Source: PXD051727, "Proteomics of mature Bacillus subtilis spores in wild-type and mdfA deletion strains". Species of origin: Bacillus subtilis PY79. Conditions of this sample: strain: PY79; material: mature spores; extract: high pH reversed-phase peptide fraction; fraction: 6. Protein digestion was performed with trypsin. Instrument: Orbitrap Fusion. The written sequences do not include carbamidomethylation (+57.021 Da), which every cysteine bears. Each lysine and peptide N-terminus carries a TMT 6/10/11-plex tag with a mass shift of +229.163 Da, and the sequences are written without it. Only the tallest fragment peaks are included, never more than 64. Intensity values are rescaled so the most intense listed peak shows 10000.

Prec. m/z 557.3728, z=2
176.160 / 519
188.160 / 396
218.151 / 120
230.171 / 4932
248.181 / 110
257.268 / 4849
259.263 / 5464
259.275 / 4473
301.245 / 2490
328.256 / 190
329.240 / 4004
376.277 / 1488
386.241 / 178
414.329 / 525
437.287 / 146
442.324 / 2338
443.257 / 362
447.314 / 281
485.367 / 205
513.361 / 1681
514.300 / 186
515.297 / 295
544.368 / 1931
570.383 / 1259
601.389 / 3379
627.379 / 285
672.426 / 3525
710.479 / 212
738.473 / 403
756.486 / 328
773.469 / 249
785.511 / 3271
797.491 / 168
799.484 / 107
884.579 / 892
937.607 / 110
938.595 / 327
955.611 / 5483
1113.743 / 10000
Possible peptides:
- VIAGPAK | 99%
Formula: C46[13C]8H94N10[15N]2O12
Explained intensity: 62%
Bonds covered: 6 of 6
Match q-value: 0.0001
Organism: Bacillus subtilis
Neutral mass: 1112.731 Da
Peak assignments:
prec: 1113.743
cleaved tag: 230.171
b1: 329.240
y5: 672.426
y4: 601.389
y6: 785.511
a1: 301.245
b2: 442.324
y3: 544.368
b3: 513.361
y1: 376.277
b4: 570.383
a2: 414.329
b6: 738.473
y2: 447.314
a6: 710.479
a3: 485.367